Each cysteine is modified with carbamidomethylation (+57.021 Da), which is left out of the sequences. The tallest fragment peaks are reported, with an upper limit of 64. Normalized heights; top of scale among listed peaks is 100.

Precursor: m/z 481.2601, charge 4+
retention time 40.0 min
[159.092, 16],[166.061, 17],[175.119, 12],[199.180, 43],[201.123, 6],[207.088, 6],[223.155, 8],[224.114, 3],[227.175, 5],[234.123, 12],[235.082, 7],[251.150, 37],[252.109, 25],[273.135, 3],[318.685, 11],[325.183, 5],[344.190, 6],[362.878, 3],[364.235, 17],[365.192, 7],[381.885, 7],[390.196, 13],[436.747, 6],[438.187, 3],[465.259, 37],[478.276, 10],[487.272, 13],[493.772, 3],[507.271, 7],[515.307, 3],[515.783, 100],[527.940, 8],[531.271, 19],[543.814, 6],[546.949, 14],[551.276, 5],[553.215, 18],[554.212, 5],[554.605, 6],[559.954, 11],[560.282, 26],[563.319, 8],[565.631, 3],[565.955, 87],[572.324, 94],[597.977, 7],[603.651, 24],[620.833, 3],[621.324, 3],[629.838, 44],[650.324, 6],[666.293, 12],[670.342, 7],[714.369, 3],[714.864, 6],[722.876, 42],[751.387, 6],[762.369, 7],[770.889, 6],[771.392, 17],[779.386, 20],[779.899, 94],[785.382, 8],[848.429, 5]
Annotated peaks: 175.119 = y1 +R, 531.271 = y4 +PVC, 344.190 = y5++ +R, 465.259 = y6++ +K(gg), 515.783 = y7++ +T, 572.324 = y8++ +L, 381.885 = y8+++, 629.838 = y9++ +D, 722.876 = y10++ +W, 779.899 = y11++ +N, 848.429 = y12++ +H, 565.955 = y12+++, 603.651 = y13+++ +I, 227.175 = b2 +II, 364.235 = b3 +H, 478.276 = b4 +N, 779.386 = b6 +WD, 390.196 = b6++, 670.342 = y5-NH3, 507.271 = y7-NH3++, 563.319 = y8-H2O++, 620.833 = y9-H2O++, 621.324 = y9-NH3++, 714.369 = y10-NH3++, 770.889 = y11-H2O++, 771.392 = y11-NH3++, 199.180 = a2, 751.387 = a6, 223.155 = internal IH-CO, 224.114 = internal HN-CO, 251.150 = internal IH, 252.109 = internal HN, 365.192 = internal IHN, 438.187 = internal HNW, 551.276 = internal IHNW, 553.215 = internal HNWD, 159.092 = imm W
Leading candidate: IIHNWDLTK(gg)RPVCR (near certain, 99%)
Modifications: a diglycine remnant of ubiquitin on K9 | Chemical formula: C84H136N28O22S | Theoretical neutral mass: 1921.0105 Da | Precursor mass error: +0.4 ppm | Bonds covered: 11 of 13 | Protein: Pleckstrin homology domain-containing family M member 1 (Plekhm1, Q7TSI1) | Organism: Mus musculus | Measured neutral mass: 1921.011 Da | Residues whose order the peaks leave open: P11-C13

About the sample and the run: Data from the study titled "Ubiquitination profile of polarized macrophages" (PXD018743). The sample was sourced from Mus musculus. The sample: material: macrophages; treatment: interleukin-4; extract: K-ε-GG ubiquitin remnant peptide enrichment. The digestion used trypsin. Run on Q Exactive, fragmented with HCD.